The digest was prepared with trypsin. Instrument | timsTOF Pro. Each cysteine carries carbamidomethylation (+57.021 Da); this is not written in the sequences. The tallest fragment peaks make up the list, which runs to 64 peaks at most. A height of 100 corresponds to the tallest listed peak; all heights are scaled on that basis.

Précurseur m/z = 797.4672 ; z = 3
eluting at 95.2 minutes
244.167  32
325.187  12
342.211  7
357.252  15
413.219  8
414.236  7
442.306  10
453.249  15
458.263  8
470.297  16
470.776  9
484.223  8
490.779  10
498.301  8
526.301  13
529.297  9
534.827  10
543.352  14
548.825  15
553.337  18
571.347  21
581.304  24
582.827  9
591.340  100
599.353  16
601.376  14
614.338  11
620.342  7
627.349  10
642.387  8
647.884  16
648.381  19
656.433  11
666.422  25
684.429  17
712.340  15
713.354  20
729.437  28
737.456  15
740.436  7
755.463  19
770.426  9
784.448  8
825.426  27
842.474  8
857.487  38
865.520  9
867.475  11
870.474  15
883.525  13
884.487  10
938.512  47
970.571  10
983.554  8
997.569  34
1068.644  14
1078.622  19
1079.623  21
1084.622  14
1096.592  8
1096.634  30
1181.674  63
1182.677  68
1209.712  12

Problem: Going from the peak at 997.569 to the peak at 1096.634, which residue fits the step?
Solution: Here the gap is 99.065, a match for valine (V) with its residue mass of 99.068.

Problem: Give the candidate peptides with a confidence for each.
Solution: LLSGVTIAQGGVLPNIQQMLLPK, near certain

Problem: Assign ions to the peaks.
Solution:
mz,ion
244.167,y2
325.187,internal LPN
357.252,y3
414.236,internal TIAQ
442.306,a5
453.249,internal PNIQ
470.297,b5
543.352,a6
553.337,b6-H2O
571.347,b6
581.304,internal PNIQQ
582.827,y10-NH3 2+
591.340,y10 2+
601.376,y5
647.884,y11 2+
648.381,y11 2+ isotope
656.433,a7
666.422,b7-H2O
684.429,b7
729.437,y6
737.456,b8-H2O
755.463,b8
857.487,y7
865.520,b9-H2O
883.525,b9
970.571,y8
997.569,b11
1068.644,a12
1078.622,b12-H2O
1079.623,b12-NH3
1084.622,y9
1096.634,b12
1181.674,y10
1182.677,y10 isotope
1209.712,b13

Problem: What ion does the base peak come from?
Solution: m/z 591.340 is assigned as y10 2+, that is, the last 10 residues (PNIQQMLLPK), charge 2+.

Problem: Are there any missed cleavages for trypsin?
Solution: Missed sites: 0.

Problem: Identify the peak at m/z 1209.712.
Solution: Identity of m/z 1209.712: b13 - the first 13 residues (LLSGVTIAQGGVL), charge 1+.